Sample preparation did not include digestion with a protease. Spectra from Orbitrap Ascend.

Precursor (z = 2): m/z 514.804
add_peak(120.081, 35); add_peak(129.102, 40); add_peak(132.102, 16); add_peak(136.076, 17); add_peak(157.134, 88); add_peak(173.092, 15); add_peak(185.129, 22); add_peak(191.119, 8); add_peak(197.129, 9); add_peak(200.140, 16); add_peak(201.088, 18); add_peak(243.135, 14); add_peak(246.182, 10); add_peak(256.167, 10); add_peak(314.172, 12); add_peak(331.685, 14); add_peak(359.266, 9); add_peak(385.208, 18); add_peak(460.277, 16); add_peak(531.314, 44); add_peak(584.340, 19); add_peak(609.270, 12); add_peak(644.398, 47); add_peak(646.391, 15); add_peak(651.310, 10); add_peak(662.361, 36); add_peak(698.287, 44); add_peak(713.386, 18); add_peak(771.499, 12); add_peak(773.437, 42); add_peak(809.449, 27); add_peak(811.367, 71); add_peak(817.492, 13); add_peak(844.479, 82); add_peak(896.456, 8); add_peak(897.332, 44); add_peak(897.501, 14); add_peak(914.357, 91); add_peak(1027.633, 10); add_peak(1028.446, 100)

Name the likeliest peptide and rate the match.
ALAEIAKAEL
Confidence in the match: very strong
Also possible: none close

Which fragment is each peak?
[(132.10, "y1 +L"), (460.28, "y4 +KAE"), (531.31, "y5 +A"), (644.40, "y6 +I"), (773.44, "y7 +E"), (844.48, "y8 +A"), (185.13, "b2 +AL"), (256.17, "b3 +A"), (385.21, "b4 +E"), (897.50, "b9"), (243.14, "y2-H2O"), (314.17, "y3-H2O"), (157.13, "a2")]

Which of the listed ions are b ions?
b2, b3, b4 and b9.